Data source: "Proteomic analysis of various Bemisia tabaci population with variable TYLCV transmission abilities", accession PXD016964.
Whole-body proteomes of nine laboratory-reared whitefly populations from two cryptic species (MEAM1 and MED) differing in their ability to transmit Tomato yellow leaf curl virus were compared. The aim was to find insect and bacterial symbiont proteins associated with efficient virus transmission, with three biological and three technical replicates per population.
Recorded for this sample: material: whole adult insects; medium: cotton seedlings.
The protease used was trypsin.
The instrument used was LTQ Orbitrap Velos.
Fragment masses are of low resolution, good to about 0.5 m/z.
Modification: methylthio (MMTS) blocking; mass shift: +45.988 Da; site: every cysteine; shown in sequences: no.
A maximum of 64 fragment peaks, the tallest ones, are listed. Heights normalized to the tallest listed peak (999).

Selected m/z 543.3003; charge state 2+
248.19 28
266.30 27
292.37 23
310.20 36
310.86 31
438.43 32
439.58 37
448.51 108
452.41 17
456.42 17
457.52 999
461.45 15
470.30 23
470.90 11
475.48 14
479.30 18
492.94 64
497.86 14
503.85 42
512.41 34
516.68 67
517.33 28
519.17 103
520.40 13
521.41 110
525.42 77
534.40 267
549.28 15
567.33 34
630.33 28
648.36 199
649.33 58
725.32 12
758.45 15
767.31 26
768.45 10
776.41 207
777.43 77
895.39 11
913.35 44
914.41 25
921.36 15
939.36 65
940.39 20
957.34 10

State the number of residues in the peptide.
A total of 10 residues.

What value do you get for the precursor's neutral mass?
1084.586 Da, calculated as (m/z − 1.00728) × 2.

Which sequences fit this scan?
TAHKEGTTLK 0.99

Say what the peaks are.
y8++ = 457.52 | precursor-H2O++ = 534.40 | y7+ = 776.41 | y6+ = 648.36 | y8-H2O++ = 448.51 | y5+ = 519.17 | y7+ isotope = 777.43 | b9+ = 939.36 | y9++ = 492.94 | y6+ isotope = 649.33 | y8+ = 913.35 | b3+ = 310.20 | b5+ = 567.33 | y6-H2O+ = 630.33 | y8+ isotope = 914.41 | b9+ isotope = 940.39

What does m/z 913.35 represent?
The ion at m/z 913.35 is y8+, corresponding to the last 8 residues (HKEGTTLK), charge 1+.

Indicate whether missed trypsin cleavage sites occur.
1, namely after K4.